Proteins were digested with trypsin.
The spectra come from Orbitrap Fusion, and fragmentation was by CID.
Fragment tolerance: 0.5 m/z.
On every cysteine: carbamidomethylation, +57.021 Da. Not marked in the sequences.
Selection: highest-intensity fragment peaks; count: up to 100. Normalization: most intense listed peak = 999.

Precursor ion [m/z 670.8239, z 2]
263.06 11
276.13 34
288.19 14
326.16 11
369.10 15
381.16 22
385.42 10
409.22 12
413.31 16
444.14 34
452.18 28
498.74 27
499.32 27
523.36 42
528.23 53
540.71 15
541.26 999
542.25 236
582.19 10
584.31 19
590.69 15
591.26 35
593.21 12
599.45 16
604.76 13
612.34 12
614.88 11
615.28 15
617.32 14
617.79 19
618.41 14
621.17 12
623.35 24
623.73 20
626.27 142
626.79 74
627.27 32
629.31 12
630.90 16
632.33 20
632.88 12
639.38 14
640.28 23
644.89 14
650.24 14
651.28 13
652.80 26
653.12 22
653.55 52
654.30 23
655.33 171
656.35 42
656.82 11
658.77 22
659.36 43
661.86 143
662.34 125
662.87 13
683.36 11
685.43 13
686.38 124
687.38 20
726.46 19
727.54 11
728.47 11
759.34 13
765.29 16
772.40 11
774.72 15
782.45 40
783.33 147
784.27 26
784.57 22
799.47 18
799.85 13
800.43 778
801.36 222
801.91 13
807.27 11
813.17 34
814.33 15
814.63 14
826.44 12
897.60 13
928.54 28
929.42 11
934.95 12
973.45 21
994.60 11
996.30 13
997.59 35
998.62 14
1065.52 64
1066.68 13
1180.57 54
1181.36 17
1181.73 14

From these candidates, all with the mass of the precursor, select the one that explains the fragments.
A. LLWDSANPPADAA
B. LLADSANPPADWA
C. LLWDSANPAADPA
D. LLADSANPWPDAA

A, peptide LLWDSANPPADAA.

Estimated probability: 0.99
Fragment annotation:
y6: 541.26
b7: 800.43
y6 13C: 542.25
b7 13C: 801.36
y7: 655.33
b7-NH3: 783.33
p-H2O²⁺: 661.86
b6: 686.38
b10: 1065.52
b11: 1180.57
b4: 528.23
y6-H2O: 523.36
y7 13C: 656.35
b7-H2O: 782.45
y5: 444.14
y3: 276.13
y10: 928.54
b7-NH3 13C: 784.27
b6 13C: 687.38
b10 13C: 1066.68
y10 13C: 929.42